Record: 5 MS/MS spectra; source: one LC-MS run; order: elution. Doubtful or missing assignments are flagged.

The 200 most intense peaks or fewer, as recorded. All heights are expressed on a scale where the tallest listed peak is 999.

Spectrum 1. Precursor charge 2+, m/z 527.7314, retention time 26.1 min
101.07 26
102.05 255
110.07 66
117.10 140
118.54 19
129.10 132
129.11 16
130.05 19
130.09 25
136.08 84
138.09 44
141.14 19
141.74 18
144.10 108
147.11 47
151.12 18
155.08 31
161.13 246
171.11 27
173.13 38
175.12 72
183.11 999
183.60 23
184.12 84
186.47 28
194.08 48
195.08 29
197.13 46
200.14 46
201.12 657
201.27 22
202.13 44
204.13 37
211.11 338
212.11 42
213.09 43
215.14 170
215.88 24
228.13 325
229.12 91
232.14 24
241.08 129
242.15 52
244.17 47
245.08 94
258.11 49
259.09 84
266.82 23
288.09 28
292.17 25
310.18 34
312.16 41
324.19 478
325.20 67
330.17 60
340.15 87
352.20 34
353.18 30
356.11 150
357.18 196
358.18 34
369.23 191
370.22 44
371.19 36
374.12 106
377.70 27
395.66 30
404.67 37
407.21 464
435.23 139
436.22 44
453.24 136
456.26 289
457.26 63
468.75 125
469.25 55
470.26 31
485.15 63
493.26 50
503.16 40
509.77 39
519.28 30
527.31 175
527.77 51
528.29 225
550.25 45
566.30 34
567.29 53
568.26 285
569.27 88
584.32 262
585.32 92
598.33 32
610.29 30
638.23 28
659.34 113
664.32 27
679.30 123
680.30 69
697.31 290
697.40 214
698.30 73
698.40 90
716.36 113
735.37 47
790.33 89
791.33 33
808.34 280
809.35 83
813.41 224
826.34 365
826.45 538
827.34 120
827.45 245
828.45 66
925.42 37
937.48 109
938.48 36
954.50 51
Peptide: EVEEDE[Methyl]YK
Confidence: 0.85
Alternative assignments: n/a
Annotated peaks:
147.11  y1
310.18  y2
453.24  y3
568.26  y4
697.31  y5
826.34  y6
925.42  y7
229.12  b2
129.10  y1-H2O
130.09  y1-NH3
292.17  y2-H2O
435.23  y3-H2O
550.25  y4-H2O
679.30  y5-H2O
808.34  y6-H2O
404.67  y6-H2O 2+
211.11  b2-H2O
340.15  b3-H2O
102.05  a1
201.12  a2
330.17  a3
356.11  internal EED-H2O
374.12  internal EED
136.08  Y immonium
202.13  a2 M+1
212.11  b2-H2O M+1
569.27  y4 M+1
680.30  y5-H2O M+1
809.35  y6-H2O M+1
827.34  y6 M+1

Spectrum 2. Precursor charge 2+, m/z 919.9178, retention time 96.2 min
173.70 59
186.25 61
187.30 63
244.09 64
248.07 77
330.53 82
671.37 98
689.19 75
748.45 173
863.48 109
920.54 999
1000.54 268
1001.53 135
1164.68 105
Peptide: SC[Carbamidomethyl]SSSC[Carbamidomethyl]AVHDLIFWR[Methyl]
Confidence: 0.30
Alternative assignments: SC[Carbamidomethyl]SSSC[Carbamidomethyl]AVHD[Methyl]LIFWR 0.05
Annotated peaks for the first candidate:
748.45  y5
863.48  y6
1000.54  y7
248.07  b2

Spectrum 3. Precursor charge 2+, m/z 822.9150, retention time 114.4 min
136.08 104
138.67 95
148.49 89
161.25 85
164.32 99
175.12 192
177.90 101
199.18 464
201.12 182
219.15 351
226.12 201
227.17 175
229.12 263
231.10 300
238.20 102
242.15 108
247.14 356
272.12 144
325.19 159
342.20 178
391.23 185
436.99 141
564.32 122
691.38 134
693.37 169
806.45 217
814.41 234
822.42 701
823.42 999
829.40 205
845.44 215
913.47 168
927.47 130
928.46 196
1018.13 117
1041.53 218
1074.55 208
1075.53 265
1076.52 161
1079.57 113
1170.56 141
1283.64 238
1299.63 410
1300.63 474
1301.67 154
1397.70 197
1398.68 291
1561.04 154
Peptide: VFVEEQVYSE[Methyl]FVR
Confidence: 0.85
Alternative assignments: n/a
Annotated peaks:
175.12  y1
564.32  y4
814.41  y6
913.47  y7
1041.53  y8
1170.56  y9
1299.63  y10
1398.68  y11
247.14  b2
219.15  a2
136.08  Y immonium
1300.63  y10 M+1

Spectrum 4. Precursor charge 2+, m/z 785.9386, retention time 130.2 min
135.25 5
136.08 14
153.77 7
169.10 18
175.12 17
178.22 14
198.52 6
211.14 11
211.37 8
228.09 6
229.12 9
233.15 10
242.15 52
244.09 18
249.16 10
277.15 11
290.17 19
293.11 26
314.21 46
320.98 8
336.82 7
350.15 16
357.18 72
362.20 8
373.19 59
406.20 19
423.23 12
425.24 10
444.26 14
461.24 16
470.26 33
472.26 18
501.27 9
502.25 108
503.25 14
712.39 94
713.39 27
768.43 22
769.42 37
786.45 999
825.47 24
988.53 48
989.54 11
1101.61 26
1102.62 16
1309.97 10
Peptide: LDQLIYIPLPDE[Methyl]K
Confidence: 0.90
Alternative assignments: n/a
Annotated peaks:
290.17  y2
502.25  y4
712.39  y6
825.47  y7
988.53  y8
1101.61  y9
229.12  b2
357.18  b3
470.26  b4
211.14  internal IP
242.15  internal QL
244.09  internal DQ
249.16  internal IY-CO
277.15  internal IY
423.23  internal PLPD
136.08  Y immonium
503.25  y4 M+1
713.39  y6 M+1
989.54  y8 M+1

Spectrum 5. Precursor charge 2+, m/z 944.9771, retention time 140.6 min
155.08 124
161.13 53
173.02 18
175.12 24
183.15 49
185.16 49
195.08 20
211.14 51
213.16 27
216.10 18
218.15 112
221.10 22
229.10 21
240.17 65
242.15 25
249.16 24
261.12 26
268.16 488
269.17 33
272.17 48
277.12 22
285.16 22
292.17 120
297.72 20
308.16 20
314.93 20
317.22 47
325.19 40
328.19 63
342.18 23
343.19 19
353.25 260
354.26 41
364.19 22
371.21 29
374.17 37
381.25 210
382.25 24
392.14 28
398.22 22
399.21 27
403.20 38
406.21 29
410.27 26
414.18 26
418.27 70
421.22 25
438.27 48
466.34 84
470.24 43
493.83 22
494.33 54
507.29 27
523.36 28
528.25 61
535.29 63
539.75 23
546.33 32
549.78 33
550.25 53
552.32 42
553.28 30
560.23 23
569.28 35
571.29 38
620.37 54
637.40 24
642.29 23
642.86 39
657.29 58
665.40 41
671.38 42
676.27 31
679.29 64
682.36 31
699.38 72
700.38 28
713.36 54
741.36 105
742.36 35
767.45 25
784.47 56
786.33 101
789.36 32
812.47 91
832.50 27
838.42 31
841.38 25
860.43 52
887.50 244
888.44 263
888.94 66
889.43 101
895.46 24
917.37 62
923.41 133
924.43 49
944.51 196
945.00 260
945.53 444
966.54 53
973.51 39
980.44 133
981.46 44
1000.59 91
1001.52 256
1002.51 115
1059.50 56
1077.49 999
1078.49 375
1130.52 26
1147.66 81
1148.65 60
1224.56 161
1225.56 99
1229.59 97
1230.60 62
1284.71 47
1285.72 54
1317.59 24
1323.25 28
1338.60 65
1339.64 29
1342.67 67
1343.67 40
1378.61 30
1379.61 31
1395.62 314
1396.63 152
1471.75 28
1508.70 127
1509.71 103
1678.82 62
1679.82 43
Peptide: none found

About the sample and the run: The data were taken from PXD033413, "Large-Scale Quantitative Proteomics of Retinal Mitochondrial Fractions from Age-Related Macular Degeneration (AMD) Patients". The sample was sourced from Homo sapiens. Sample conditions: material: retinal pigment epithelium, organelle-enriched fraction; clinical group: early AMD (Minnesota Grading System stage 2). Proteins were subjected to digestion with trypsin. The data come from Orbitrap Fusion Lumos.